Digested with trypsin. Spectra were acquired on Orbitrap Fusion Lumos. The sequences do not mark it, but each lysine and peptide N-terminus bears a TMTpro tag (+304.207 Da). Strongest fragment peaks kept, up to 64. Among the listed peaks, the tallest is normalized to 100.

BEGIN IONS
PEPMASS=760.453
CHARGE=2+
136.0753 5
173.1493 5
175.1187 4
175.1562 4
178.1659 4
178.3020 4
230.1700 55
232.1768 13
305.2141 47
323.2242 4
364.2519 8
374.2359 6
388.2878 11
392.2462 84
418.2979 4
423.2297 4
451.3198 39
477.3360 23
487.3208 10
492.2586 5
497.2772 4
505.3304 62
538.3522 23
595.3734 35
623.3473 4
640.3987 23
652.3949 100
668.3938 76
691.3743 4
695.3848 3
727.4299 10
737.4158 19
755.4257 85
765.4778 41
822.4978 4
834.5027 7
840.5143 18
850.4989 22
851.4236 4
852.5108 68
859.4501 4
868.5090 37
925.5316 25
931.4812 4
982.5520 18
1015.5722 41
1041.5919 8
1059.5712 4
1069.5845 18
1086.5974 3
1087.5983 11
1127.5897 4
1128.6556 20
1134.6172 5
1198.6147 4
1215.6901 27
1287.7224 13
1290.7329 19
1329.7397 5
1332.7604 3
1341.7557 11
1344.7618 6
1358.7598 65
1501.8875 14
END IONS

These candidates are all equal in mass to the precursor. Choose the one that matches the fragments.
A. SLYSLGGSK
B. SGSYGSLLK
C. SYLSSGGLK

A: SLYSLGGSK.

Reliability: near certain, 99%
Peaks accounted for: 136.08 imm(Y), 305.21 whole tag, 364.25 a(1), 374.24 y(5)-H2O++, 392.25 b(1), 451.32 y(1), 477.34 a(2), 487.32 b(2)-H2O, 505.33 b(2), 538.35 y(2), 595.37 y(3), 640.40 a(3), 652.39 y(4), 668.39 b(3), 727.43 a(4), 737.42 b(4)-H2O, 755.43 b(4), 765.48 y(5), 834.50 y(6)-H2O, 840.51 a(5), 850.50 b(5)-H2O, 852.51 y(6), 868.51 b(5), 925.53 b(6), 982.55 b(7), 1015.57 y(7), 1041.59 a(8), 1069.58 b(8), 1128.66 y(8)